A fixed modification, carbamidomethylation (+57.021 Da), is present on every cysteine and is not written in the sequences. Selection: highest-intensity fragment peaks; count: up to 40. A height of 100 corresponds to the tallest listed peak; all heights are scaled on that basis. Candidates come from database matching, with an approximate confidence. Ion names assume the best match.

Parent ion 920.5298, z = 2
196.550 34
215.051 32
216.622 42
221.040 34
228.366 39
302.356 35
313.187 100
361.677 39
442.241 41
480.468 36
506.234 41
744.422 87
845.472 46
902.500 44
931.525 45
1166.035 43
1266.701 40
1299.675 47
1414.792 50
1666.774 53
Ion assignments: 313.187: b3, 744.422: y7, 845.472: y8, 902.500: y9, 1414.792: y15
Candidate peptides:
  QALLGAGLTLGTPATTINK	0.90
Monoisotopic mass: 1839.0466 Da
Precursor error: -0.8 ppm
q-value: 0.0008
Order not shown by the fragments: Q1-L3, G5-L10, P13-K19

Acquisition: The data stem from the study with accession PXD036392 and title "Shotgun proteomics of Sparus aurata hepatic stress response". The sample was prepared from Sparus aurata. The digest was prepared with trypsin. Acquired on Q Exactive.